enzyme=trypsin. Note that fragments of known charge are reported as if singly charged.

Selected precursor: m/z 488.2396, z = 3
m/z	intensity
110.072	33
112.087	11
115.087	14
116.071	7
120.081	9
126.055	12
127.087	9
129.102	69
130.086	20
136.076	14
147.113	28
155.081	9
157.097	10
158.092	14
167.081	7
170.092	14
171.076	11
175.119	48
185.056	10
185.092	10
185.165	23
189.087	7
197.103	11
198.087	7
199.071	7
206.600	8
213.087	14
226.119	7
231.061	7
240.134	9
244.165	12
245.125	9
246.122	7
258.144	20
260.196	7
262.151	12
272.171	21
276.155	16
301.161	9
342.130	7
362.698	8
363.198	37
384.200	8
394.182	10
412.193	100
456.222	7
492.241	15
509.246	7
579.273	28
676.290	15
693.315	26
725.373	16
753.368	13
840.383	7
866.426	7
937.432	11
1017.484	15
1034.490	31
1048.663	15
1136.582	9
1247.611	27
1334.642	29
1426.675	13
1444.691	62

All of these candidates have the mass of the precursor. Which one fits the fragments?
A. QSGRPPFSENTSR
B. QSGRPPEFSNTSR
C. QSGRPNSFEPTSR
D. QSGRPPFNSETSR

Candidate D, QSGRPPFNSETSR.

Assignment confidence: very strong
Peak identities:
- 112.087: imm R-NH3
- 120.081: imm F
- 158.092: y1-NH3+
- 171.076: int(TS-H2O)
- 175.119: y1+
- 189.087: int(TS)
- 198.087: b2-H2O+
- 199.071: b2-NH3+
- 206.600: b4-NH3++
- 245.125: a3+
- 262.151: y2+
- 301.161: int(SGR)
- 363.198: y3+
- 412.193: b4-NH3+
- 456.222: int(PPFN)
- 492.241: y4+
- 509.246: b5-NH3+
- 579.273: y5+
- 676.290: y6-NH3+
- 693.315: y6+
- 753.368: b7-NH3+
- 840.383: y7+
- 866.426: b8-H2O+
- 937.432: y8+
- 1034.490: y9+
- 1247.611: y11+
- 1334.642: y12+